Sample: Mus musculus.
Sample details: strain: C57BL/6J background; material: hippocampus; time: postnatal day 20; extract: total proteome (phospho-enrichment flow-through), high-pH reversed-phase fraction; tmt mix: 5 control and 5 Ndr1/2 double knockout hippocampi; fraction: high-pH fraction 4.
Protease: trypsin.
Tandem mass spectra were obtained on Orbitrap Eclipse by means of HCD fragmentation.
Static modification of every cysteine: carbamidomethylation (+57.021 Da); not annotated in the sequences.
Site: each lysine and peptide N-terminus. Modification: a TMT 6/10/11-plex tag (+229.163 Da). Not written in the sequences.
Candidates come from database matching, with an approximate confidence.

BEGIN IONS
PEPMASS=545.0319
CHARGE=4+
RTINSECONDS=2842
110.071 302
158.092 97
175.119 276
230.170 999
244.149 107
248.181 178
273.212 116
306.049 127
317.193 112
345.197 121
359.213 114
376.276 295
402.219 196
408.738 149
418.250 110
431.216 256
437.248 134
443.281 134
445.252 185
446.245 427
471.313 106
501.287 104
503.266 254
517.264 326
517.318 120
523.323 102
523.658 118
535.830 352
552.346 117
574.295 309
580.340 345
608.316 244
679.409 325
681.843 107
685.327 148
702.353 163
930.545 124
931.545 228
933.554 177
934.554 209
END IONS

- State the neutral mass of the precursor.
  2176.098 Da [(m/z − 1.00728) × 4].

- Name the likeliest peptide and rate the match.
  VNHVHGCLSELQEQAAR
Certainty: high

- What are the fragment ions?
  y1+ at 175.12, y3+ at 317.19, y4+ at 445.25, y5+ at 574.30, y6+ at 702.35, b2+ at 443.28, b3+ at 580.34, b4+ at 679.41, b5++ at 408.74, b6++ at 437.25, b7++ at 517.26, b10++ at 681.84, y1-NH3+ at 158.09, y6-NH3+ at 685.33, b9-H2O++ at 608.32, a3+ at 552.35, internal HVHG at 431.22, immonium H at 110.07, whole tag at 230.17

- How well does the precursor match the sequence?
  m/z calculated: 545.0325. Resulting error: -1.2 ppm.

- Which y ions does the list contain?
  y1, y3, y4, y5 and y6.

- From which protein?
  Spectrin beta chain (Sptbn4, Q8VIE5), residues 620 to 636.

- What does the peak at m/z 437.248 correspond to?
  The peak at m/z 437.248 is the ion b6++, which here means the first 6 residues (VNHVHG), charge 2+.